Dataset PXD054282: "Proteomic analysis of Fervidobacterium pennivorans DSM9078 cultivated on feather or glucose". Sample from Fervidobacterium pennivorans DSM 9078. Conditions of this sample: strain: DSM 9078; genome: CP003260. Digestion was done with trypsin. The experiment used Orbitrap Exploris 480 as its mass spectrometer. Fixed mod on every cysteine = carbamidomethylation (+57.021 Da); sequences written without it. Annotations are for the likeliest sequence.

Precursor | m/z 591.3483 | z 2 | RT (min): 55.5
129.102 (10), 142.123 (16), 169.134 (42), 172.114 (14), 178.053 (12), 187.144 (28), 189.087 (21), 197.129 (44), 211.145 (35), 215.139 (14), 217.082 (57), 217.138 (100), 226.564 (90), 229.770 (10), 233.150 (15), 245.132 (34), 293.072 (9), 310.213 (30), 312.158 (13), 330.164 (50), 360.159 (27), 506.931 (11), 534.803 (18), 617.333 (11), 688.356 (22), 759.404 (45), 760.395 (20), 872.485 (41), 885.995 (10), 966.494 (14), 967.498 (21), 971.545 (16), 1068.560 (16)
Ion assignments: 617.333 y7, 688.356 y8, 759.404 y9, 872.485 y10, 971.545 y11, 534.803 y12^2+, 211.145 b2, 310.213 b3, 129.102 y1-H2O
Assignment: IPVIAAGGIADGK
Match confidence: confident
Not ruled out: none
Modified residues: none
Monoisotopic mass: 1180.6816 Da
Precursor error: +0.4 ppm
Explained intensity: 25%
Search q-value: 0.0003
Taxon: Fervidobacterium pennivorans